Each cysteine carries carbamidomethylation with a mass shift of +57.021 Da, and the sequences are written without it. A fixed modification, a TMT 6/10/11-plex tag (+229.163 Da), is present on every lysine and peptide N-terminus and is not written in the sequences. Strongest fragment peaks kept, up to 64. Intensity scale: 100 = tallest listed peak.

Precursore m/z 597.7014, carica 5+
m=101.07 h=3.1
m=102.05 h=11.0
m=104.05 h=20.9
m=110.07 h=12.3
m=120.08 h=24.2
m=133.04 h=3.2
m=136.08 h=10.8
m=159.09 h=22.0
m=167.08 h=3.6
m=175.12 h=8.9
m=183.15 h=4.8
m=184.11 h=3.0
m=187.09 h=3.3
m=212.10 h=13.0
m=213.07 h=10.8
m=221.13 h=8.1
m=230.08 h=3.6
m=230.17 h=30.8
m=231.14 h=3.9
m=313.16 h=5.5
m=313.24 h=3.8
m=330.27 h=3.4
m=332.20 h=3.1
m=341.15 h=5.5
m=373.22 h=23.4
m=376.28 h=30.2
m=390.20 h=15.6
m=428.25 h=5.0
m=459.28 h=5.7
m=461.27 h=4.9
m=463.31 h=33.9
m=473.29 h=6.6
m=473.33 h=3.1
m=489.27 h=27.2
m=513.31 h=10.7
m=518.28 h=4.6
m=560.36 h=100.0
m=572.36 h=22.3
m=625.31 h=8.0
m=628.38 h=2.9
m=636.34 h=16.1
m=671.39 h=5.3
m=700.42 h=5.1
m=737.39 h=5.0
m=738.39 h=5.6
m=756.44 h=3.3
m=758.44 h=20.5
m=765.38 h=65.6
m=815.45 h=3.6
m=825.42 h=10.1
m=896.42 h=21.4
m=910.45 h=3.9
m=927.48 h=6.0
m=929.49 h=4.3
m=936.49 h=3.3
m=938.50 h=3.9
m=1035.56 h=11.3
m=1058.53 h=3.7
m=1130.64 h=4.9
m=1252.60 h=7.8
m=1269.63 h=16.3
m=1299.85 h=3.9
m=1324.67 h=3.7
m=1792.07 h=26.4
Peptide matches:
1) CVFEMPNENDKLNDMEPSK, 0.90
Modified residues: only the fixed ones
Calculated mass: 2983.4698 Da
Cleavages seen: 8 of 18
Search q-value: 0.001
Source protein: Vesicle-associated membrane protein-associated protein A (VAPA, Q9P0L0)
Protein positions: 128-146
Neutral mass: 2983.471 Da
Fragment matches: 102.05 immonium E, 104.05 immonium M, 120.08 immonium F, 133.04 immonium C(cam), 184.11 int PN-28, 212.10 int PN, 230.08 int ND, 230.17 cleaved tag, 341.15 int PNE, 376.28 y_1, 390.20 b_1, 461.27 a_2, 463.31 y_2, 473.29 int DK, 489.27 b_2, 560.36 y_3, 636.34 b_3, 671.39 y_4-18, 700.42 int NDKL, 737.39 a_4, 765.38 b_4, 896.42 b_5, 927.48 int PNENDK

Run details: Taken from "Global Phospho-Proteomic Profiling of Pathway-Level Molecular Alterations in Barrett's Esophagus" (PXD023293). Origin (species): Homo sapiens. Recorded for this sample: material: esophageal biopsy; multiplexed: Barrett's esophagus, paired adjacent normal and non-Barrett's control biopsies. The enzyme used for digestion was trypsin. These spectra were measured on Q Exactive HF-X. Multiply charged fragments may be listed at their singly charged m/z, since the data were charge-deconvoluted.